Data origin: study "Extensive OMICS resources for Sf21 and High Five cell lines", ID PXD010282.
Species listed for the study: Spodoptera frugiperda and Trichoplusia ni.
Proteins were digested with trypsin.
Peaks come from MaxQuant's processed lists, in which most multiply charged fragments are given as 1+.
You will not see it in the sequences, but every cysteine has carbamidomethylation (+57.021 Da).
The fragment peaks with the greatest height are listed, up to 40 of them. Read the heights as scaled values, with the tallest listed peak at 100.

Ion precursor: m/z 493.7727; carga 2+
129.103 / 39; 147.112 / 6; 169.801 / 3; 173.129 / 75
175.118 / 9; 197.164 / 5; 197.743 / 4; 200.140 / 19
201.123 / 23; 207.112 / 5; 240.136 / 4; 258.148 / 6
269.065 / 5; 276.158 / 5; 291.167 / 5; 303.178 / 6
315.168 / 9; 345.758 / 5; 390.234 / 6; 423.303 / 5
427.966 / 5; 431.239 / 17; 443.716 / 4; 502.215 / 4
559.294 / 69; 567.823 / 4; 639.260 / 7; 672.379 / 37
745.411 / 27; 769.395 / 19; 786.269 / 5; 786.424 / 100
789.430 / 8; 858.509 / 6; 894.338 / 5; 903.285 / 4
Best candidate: SLNIQQQR - 0.99
Monoisotopic mass: 985.5305 Da; Precursor mass error: +0.4 ppm; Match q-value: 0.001; Protein: DNA helicase (LOC113502952, A0A7E5WJM5); Protein positions: 989-996
Ion assignments:
786.42 y6+
173.13 a2+
559.29 y4+
672.38 y5+
201.12 b2+
769.40 y6-NH3+
431.24 y3+
175.12 y1+
315.17 b3+
303.18 y2+